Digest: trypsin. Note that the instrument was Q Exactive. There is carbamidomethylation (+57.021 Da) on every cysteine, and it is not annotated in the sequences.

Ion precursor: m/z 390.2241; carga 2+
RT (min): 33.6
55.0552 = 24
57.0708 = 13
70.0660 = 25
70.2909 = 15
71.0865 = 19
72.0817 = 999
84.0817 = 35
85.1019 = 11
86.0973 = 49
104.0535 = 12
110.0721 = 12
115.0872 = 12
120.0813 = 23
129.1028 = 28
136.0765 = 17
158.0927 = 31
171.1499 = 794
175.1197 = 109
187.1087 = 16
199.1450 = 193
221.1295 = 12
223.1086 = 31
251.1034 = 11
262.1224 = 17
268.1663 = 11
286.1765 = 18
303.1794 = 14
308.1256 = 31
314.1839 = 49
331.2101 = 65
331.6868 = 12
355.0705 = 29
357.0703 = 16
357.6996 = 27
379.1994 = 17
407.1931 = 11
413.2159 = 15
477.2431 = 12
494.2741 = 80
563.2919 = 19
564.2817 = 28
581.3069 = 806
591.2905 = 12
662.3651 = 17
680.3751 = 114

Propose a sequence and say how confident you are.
{"VVSYGVR": "confident, 99%"}

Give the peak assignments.
72.0817 -> imm V, 136.0765 -> imm Y, 158.0927 -> y1-NH3, 171.1499 -> a2, 175.1197 -> y1, 187.1087 -> internal VS, 199.1450 -> b2, 223.1086 -> internal SY-CO, 251.1034 -> internal SY, 268.1663 -> b3-H2O, 286.1765 -> b3, 308.1256 -> internal SYG, 314.1839 -> y3-NH3, 331.2101 -> y3, 331.6868 -> y6-H2O 2+, 407.1931 -> internal VSYG, 477.2431 -> y4-NH3, 494.2741 -> y4, 563.2919 -> y5-H2O, 564.2817 -> y5-NH3, 581.3069 -> y5, 662.3651 -> y6-H2O, 680.3751 -> y6